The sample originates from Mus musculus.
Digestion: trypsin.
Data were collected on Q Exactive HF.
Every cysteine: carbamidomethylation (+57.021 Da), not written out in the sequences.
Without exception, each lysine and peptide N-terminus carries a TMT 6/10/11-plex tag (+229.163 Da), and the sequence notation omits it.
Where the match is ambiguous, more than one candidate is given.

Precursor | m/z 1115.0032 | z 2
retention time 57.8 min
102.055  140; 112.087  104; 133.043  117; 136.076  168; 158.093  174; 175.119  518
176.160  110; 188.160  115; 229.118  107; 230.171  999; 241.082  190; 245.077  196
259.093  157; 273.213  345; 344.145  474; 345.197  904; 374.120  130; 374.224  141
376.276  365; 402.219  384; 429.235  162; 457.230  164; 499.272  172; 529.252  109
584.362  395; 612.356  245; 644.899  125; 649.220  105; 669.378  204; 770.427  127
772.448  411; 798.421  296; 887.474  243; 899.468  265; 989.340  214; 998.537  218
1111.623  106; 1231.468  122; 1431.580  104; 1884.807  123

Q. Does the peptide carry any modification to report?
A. No, none.

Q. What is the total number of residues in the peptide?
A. Peptide length = 17 residues.

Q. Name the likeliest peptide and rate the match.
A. DGPLGETVLECYNCGCR - 0.99

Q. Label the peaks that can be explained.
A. Imm-E (102.055), Imm-R-NH3 (112.087), Imm-C(cam) (133.043), Imm-Y (136.076), y1-NH3 (158.093), y1 (175.119), whole tag (230.171), b1 (345.197), a2 (374.224), b2 (402.219), b3 (499.272), a4 (584.362), b4 (612.356), y5-NH3 (649.220), b5 (669.378), a6 (770.427), b6 (798.421), b7 (899.468), y7 (989.340), b8 (998.537), b9 (1111.623), y9 (1231.468), y11 (1431.580), y16 (1884.807)

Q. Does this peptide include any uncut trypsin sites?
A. None present.